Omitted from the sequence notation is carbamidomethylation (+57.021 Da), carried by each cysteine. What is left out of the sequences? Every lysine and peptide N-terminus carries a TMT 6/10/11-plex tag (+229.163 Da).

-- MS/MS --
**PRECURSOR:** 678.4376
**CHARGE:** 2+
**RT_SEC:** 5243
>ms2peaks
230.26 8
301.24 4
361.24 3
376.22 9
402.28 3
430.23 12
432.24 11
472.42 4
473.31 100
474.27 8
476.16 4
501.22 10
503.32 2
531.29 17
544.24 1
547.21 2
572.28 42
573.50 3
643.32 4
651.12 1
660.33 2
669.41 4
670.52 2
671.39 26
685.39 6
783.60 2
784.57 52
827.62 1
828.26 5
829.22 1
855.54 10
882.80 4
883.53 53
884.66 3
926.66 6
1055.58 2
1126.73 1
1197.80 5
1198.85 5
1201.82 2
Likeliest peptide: AEAAVLVPK
Assignment confidence: 99%
Matched intensity: 79% | Cleavages seen: 7 of 8 | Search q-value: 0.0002 | Species: Paratrimastix pyriformis | Measured neutral mass: 1354.861 Da | Order not shown by the fragments: L6-V7
Assigned peaks: b1 301.24, y1 376.22, a2 402.28, b2 430.23, y2 or a3 473.31, b3 501.22, b4 or y3 572.28, a5 643.32, precursor-H2O^2 669.41, b5 671.39, y4 685.39, y5 784.57, y6 855.54, b7 883.53, b7 M+1 884.66, y7 926.66, y8 1055.58

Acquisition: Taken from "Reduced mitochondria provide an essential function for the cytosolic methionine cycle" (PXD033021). The biological material was derived from Paratrimastix pyriformis. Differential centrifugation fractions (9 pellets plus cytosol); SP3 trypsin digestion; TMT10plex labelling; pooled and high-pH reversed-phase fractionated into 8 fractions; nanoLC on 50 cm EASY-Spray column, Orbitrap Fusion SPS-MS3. Conditions of this sample: material: cells; tmt channels: differential centrifugation subcellular fractions (LOPIT). Cleavage enzyme: trypsin. Peptides were fragmented with CID and the spectra were recorded on Orbitrap Fusion. Expect fragment mass errors of up to 0.5 m/z.